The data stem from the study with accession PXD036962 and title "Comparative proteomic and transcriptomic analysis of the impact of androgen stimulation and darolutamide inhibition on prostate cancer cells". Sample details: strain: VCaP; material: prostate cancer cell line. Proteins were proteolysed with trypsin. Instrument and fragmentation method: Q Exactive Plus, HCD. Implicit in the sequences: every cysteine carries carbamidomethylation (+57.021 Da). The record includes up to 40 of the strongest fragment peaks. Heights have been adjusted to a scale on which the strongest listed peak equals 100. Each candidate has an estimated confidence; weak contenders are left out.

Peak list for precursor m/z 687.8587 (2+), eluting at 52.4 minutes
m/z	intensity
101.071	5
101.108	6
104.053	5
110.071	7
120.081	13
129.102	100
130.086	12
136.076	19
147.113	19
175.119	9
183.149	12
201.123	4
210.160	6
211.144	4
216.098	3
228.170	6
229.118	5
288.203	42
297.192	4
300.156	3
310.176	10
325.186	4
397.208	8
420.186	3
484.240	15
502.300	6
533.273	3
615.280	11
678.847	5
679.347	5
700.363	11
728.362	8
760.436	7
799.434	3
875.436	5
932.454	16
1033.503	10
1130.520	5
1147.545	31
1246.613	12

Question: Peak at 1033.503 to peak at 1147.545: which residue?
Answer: The distance between the peaks is 114.042, which fits the residue mass of asparagine (N), 114.043.

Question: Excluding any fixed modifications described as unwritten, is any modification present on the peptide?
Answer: No, nothing to report.

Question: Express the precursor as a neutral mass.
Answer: 1373.703 Da, from (m/z − 1.00728) × 2.

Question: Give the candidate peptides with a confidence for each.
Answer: KVNTGFLMSSYK - 99%

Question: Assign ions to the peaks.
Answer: 101.108 [a1] | 104.053 [immonium M] | 120.081 [immonium F] | 129.102 [y1-H2O] | 130.086 [y1-NH3] | 136.076 [immonium Y] | 147.113 [y1] | 210.160 [b2-H2O] | 211.144 [b2-NH3] | 216.098 [int. NT] | 228.170 [b2] | 310.176 [y2] | 325.186 [b3-NH3] | 397.208 [y3] | 420.186 [int. NTGF] | 484.240 [y4] | 533.273 [b10++] | 615.280 [y5] | 678.847 [precursor-H2O++] | 679.347 [precursor-NH3++] | 728.362 [y6] | 760.436 [b7] | 875.436 [y7] | 932.454 [y8] | 1033.503 [y9] | 1130.520 [y10-NH3] | 1147.545 [y10] | 1246.613 [y11]

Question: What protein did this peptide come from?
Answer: Arpin (ARPIN, Q7Z6K5), residues 90 to 101.

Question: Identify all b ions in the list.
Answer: b2, b7 and b10.

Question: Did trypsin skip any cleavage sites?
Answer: Missed cleavages: 1; C-terminal to K1.

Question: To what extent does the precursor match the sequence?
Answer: Since the calculated m/z is 687.8579, the error works out to +1.1 ppm.